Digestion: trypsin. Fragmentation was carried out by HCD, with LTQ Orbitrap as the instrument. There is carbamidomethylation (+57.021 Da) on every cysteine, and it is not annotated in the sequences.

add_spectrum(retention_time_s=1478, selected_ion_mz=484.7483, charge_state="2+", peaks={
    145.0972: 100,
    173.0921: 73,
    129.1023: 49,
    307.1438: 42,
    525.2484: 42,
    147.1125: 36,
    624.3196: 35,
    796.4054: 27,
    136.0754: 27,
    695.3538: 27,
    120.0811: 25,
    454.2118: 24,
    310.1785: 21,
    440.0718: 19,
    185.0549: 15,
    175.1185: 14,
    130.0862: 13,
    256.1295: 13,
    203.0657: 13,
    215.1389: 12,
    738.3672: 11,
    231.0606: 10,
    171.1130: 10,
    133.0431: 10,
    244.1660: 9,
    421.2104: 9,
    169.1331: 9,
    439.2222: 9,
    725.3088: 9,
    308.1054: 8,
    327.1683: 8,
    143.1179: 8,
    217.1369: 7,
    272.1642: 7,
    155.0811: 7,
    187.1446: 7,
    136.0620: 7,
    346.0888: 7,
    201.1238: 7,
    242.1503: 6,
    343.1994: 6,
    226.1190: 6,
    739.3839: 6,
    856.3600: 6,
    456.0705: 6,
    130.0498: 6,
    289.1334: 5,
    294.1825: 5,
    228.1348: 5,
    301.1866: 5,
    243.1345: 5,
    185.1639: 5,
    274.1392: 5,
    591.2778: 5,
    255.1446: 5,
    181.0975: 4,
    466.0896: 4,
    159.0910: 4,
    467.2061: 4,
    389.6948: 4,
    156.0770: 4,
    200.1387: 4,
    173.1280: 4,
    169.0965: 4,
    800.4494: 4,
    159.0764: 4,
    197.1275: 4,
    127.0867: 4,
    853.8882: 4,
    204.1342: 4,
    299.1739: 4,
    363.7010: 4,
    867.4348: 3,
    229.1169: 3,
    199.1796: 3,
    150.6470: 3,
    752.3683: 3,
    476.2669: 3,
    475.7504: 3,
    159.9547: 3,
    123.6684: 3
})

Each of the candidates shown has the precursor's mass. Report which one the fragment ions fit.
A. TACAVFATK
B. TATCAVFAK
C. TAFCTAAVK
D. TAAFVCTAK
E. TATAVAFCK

Candidate E.

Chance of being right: 99%
What each peak is:
- 120.0811: Imm-F
- 129.1023: y1-H2O
- 130.0862: y1-NH3
- 133.0431: Imm-C(cam)
- 143.1179: int. AV-CO
- 145.0972: a2
- 147.1125: y1
- 155.0811: b2-H2O
- 171.1130: int. AV
- 173.0921: b2
- 242.1503: int. AVA
- 256.1295: b3-H2O
- 274.1392: b3
- 289.1334: y2-H2O
- 307.1438: y2
- 308.1054: int. FC
- 327.1683: b4-H2O
- 343.1994: int. ATAV
- 389.6948: y7-H2O++
- 454.2118: y3
- 525.2484: y4
- 624.3196: y5
- 695.3538: y6
- 796.4054: y7
- 867.4348: y8